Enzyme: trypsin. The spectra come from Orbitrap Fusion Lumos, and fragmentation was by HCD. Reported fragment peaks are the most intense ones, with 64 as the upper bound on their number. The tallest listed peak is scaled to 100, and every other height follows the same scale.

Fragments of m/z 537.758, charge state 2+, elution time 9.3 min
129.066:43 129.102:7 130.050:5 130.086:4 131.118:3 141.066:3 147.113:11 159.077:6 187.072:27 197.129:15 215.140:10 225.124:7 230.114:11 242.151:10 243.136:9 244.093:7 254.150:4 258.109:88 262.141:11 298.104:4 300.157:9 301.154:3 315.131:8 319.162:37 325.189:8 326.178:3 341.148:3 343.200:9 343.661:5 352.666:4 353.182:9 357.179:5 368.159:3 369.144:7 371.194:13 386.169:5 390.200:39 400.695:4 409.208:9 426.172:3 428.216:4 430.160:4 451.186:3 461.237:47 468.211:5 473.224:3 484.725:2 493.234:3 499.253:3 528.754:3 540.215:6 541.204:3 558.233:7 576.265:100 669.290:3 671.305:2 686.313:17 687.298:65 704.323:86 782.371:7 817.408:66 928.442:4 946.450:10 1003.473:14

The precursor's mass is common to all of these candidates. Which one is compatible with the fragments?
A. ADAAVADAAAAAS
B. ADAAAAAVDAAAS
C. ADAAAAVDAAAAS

A, ADAAVADAAAAAS. How many b and y ions match? 10 for A, 5 for B and 6 for C.

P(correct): 98%
Ions assigned: {"159.077": "a2+", "187.072": "b2+", "230.114": "a3+", "242.151": "int. AAV", "258.109": "b3+", "301.154": "y4-H2O+", "319.162": "y4+", "357.179": "int. DAAV", "390.200": "y5+", "428.216": "b5+", "461.237": "y6+", "499.253": "b6+", "528.754": "precursor-H2O++", "576.265": "y7+", "817.408": "y10+", "1003.473": "y12+"}